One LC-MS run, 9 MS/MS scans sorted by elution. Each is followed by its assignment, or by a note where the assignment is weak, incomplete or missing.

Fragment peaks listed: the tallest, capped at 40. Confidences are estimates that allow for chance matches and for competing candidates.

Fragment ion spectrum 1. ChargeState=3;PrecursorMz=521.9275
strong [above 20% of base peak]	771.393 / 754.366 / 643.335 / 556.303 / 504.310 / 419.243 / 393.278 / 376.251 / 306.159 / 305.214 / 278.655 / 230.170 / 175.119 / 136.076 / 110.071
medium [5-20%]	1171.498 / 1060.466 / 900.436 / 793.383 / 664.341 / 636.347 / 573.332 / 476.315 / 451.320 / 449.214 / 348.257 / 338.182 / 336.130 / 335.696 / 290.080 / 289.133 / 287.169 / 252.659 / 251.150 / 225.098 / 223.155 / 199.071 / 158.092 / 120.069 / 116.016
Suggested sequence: [+304.2071]-AQC[+57.0215]EQSHLMR
Conf.: 99%
Error: -0.7 ppm | Taxon: Homo sapiens | Residues the ladder does not order: none
Peak labels:
  376.251 b1
  504.310 b2
  110.071 imm H
  175.119 y1
  643.335 y5
  419.243 y3
  556.303 y4
  771.393 y6
  306.159 y2
  305.214 whole tag
  278.655 y4(2+)
  754.366 y6-NH3
  664.341 b3
  225.098 internal SH
  348.257 a1
  793.383 b4
  1060.466 y8
  338.182 internal SHL
  900.436 y7
  251.150 internal HL
  476.315 a2
  636.347 a3
  158.092 y1-NH3
  223.155 internal HL-CO
  290.080 internal C[+57.0215]E
  289.133 y2-NH3
  1171.498 y9-NH3

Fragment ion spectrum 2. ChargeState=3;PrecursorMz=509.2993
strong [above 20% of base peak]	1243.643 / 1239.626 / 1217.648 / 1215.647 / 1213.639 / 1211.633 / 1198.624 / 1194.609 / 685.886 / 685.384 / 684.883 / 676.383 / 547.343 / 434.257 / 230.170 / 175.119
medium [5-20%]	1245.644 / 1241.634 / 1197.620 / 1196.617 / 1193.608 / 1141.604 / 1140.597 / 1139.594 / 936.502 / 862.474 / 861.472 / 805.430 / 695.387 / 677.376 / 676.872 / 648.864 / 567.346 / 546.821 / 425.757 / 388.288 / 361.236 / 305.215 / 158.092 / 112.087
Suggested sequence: [+304.2071]-ELEEK[+304.2071]NR
Conf.: 75%
Runners-up: something unlisted [25%]
Peak labels:
  175.119 y1
  434.257 b1
  676.383 b3
  547.343 b2
  305.215 whole tag
  425.757 y4(2+)
  112.087 imm R-NH3
  546.821 y6(2+)
  805.430 b4
  158.092 y1-NH3
  361.236 y3(2+)

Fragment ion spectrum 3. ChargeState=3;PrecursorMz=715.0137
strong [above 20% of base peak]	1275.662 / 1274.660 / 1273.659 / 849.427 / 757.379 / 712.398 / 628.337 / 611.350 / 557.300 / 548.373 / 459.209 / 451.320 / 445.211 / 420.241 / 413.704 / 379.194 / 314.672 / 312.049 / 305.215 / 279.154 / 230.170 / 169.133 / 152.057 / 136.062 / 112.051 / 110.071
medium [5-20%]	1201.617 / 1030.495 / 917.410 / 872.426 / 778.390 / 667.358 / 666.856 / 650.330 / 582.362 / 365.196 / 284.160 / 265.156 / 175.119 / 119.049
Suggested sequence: [+304.2071]-DHAEC[+57.0215]PVSAC[+57.0215]TC[+57.0215]K[+304.2071]
Conf.: 99%
Error: +1.8 ppm | Taxon: Homo sapiens | Residues the ladder does not order: P6-V7, S8-A9
Peak labels:
  279.154 b2(2+)
  459.209 b5(2+)
  451.320 y1
  379.194 b4(2+)
  757.379 b4
  420.241 b1
  611.350 y2
  314.672 b3(2+)
  557.300 b2
  712.398 y3
  305.215 whole tag
  110.071 imm H
  628.337 b3
  917.410 b5
  872.426 y4
  1030.495 y6
  284.160 internal PVS

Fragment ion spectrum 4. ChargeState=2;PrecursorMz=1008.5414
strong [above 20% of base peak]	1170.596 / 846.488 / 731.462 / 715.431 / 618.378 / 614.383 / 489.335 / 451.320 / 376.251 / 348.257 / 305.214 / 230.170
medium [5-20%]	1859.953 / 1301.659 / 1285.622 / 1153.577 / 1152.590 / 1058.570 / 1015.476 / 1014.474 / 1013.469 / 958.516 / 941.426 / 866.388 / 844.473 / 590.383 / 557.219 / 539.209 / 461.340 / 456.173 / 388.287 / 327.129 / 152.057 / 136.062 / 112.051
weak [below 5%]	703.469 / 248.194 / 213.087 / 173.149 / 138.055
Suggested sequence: [+304.2071]-ALELDPDNETYK[+304.2071]
Conf.: 99%
Error: -1.3 ppm | Taxon: Homo sapiens | Residues the ladder does not order: P6-D7
Peak labels:
  846.488 b5
  376.251 b1
  618.378 b3
  1170.596 y7
  451.320 y1
  489.335 b2
  305.214 whole tag
  614.383 y2
  348.257 a1
  715.431 y3
  731.462 b4
  958.516 y5
  590.383 a3
  327.129 internal PDN
  1058.570 b7
  461.340 a2
  844.473 y4
  456.173 internal PDNE
  1285.622 y8
  1153.577 y7-NH3
  1152.590 y7-H2O
  557.219 internal PDNET
  1301.659 b9
  213.087 internal DP
  703.469 a4

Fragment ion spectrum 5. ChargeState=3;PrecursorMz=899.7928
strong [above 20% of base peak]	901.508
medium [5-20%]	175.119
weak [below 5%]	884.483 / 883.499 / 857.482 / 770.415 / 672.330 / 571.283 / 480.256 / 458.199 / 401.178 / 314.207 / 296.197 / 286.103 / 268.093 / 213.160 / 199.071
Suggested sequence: [+42.0106]-SSSSPPAGAASAAISASEK[+304.2071]VDGFTR
Conf.: 60%
Runners-up: something unlisted [40%]
Peak labels:
  175.119 y1
  480.256 y4
  199.071 b2-H2O
  286.103 b3-H2O

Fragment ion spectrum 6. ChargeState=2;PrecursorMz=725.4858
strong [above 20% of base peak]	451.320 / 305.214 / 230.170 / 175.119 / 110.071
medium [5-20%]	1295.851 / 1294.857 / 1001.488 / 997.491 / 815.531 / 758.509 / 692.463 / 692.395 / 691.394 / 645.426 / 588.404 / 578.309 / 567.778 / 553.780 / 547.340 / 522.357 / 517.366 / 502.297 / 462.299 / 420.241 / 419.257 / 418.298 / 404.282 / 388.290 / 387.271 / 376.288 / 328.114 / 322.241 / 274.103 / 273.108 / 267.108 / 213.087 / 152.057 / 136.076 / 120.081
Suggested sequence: [+304.2071]-VIAGIGLAK[+304.2071]
Conf.: 99%
Error: -0.4 ppm | Taxon: Homo sapiens | Residues the ladder does not order: none
Peak labels:
  305.214 whole tag
  451.320 y1
  404.282 b1
  517.366 b2
  376.288 a1
  645.426 b4
  522.357 y2
  692.463 y4
  588.404 b3
  758.509 b5
  815.531 b6
Another precursor seems to contribute: [+304.2071]-NFTSAGDHIIIDGLHAESPDDLVR [z=4] - y1 175.119, y3 387.271, y4 502.297, b7 997.491, y9 1001.488

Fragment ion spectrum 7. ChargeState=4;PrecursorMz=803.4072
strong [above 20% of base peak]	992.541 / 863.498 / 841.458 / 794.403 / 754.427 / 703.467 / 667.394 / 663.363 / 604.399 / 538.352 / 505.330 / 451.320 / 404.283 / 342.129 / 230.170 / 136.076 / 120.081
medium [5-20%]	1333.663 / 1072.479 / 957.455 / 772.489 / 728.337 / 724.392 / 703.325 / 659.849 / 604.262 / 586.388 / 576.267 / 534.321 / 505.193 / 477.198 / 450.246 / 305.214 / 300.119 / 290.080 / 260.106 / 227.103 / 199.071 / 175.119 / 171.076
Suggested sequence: [+304.2071]-VTVVC[+57.0215]EPEDYVVVSTEMQSSESK[+304.2071]
Conf.: 99%
Error: +0.9 ppm | Taxon: Homo sapiens | Residues the ladder does not order: P7-D9, Y10-Q18
Peak labels:
  136.076 imm Y
  604.399 b3
  342.129 internal PED
  703.467 b4
  992.541 b6
  538.352 y2
  451.320 y1
  841.458 y5
  505.330 b2
  754.427 y4
  404.283 b1
  863.498 b5
  667.394 y3
  505.193 internal PEDY
  604.262 internal PEDYV
  227.103 internal EP
  290.080 internal C[+57.0215]E
  703.325 internal PEDYVV
  260.106 internal VC[+57.0215]
  586.388 b3-H2O
  305.214 whole tag
  1333.663 b9
Another precursor seems to contribute: [+304.2071]-SAAEMYGSSFDLDYDFQR [z=3] - y1 175.119, y3 450.246, b3 534.321, b4 663.363, y5 728.337, b5 794.403

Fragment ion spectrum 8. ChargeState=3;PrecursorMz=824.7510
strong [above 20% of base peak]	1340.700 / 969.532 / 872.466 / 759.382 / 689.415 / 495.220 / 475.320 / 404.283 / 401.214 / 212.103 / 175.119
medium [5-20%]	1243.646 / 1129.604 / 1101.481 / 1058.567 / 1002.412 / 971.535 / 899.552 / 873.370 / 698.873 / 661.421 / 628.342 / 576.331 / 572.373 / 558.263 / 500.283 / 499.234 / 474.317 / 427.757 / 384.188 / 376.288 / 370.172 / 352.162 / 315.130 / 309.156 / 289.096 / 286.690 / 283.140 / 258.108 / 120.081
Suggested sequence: [+304.2071]-DVGLPLC[+57.0215]QALVEAEDGNPDR
Conf.: 90%
Error: +1.0 ppm | Taxon: Homo sapiens | Residues the ladder does not order: D1-G3, P5-L6, C7-L10, A13-D15, G16-D19
Peak labels:
  689.415 b4
  175.119 y1
  576.331 b3
  558.263 y5
  899.552 b6
  1002.412 y9
  370.172 y3-NH3
  1101.481 y10
  661.421 a4
  873.370 y8
  499.234 internal PLC[+57.0215]Q
Another precursor seems to contribute: [+304.2071]-VAPPNADLEQGFQEGVPNASVIMQVPER [z=4] - y3 401.214, b2 475.320, y4 500.283, b3 572.373, y5 628.342, y6 759.382, y7 872.466, b7 969.532, y8 971.535, y9 1058.567, y10 1129.604, y11 1243.646, y12 1340.700

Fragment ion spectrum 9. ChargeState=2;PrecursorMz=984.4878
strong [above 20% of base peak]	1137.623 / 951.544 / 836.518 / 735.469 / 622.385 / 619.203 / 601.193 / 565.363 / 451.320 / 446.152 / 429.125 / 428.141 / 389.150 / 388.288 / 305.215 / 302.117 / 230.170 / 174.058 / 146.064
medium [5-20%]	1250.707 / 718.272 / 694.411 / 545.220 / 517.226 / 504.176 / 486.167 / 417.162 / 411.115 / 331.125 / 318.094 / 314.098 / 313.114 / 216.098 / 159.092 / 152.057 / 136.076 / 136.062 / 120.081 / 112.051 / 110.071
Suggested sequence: [+42.0106]-MQSDDVIWDTLGNK[+304.2071]
Conf.: 99%
Error: -1.0 ppm | Taxon: Homo sapiens | Residues the ladder does not order: none
Peak labels:
  302.117 b2
  446.152 internal QSDD
  622.385 y3
  619.203 b5
  174.058 b1
  451.320 y1
  305.215 whole tag
  1137.623 y7
  951.544 y6
  389.150 b3
  565.363 y2
  836.518 y5
  601.193 b5-H2O
  146.064 a1
  735.469 y4
  718.272 b6
  318.094 internal SDD
  313.114 internal QSD-H2O
  159.092 imm W
  504.176 b4
  331.125 internal QSD
  417.162 internal SDDV
  1250.707 y8
  216.098 internal QS
  486.167 b4-H2O

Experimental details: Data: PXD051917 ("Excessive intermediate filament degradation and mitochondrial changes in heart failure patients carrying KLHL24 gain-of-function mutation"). The sample under study is from Homo sapiens. Cardiomyocytes were lysed in SDS, reduced, alkylated, digested with trypsin, labelled with TMTpro, pooled and split into 20 high-pH fractions. FFPE heart tissue was digested label-free. Both were run on nanoLC C18 with Orbitrap Exploris 480 DDA. Protein digestion was performed with trypsin. The mass spectrometer used was Orbitrap Exploris 480, with HCD as the fragmentation method.